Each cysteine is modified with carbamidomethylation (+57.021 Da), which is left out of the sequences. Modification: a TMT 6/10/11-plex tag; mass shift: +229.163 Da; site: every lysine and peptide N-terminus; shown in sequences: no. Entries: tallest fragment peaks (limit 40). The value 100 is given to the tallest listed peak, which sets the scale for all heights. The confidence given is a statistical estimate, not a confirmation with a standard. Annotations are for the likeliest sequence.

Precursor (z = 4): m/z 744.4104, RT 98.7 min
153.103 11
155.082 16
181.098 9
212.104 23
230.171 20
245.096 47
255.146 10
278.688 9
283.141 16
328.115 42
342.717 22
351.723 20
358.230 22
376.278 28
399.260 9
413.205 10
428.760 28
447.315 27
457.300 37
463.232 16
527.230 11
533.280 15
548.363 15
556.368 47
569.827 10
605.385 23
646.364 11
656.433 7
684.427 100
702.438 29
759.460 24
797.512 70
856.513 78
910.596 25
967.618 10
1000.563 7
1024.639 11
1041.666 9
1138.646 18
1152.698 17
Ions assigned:
376.278,y1
447.315,y2
548.363,y3
605.385,y4
702.438,y5
351.723,y5^2
759.460,y6
856.513,y7
428.760,y7^2
1138.646,y11
569.827,y11^2
358.230,b1
457.300,b2
556.368,b3
684.427,b4
797.512,b5
910.596,b6
967.618,b7
1024.639,b8
1152.698,b9
342.717,y5-H2O^2
656.433,a4
155.082,int. PG
212.104,int. PGG
245.096,int. PM(+15.99)
283.141,int. GQP
328.115,int. PDD
527.230,int. PM(+15.99)PGGA
230.171,whole tag
Top hit: QVVQLLGGQPDDIPM(+15.99)PGGAPGPGTAK
Conf.: almost certain, 99%
Next best: none
Formula: C125[13C]8H218N32[15N]2O40S | Explained intensity: 88% | Backbone bonds with an ion: 17 of 25 | Organism: Desulfitobacterium hafniense | Observed mass: 2973.612 Da | Order not fixed by the main ion series: P10-M15, P16-A19

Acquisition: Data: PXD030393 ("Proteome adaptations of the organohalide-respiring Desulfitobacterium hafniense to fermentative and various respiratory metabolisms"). The origin of the sample is Desulfitobacterium hafniense DCB-2. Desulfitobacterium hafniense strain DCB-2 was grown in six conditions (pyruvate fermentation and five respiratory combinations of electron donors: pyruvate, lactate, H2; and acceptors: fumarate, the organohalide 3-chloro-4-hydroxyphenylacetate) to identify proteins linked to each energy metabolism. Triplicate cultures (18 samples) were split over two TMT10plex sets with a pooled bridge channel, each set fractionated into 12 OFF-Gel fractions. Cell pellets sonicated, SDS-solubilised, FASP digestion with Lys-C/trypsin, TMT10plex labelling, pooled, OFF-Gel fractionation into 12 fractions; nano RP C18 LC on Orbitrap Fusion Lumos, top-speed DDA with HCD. Experimental condition: strain: DCB-2; material: cells; extract: OFF-Gel peptide fraction; fraction: 01. The digestion used trypsin. Peptides were fragmented with HCD and the spectra were recorded on Orbitrap Fusion Lumos.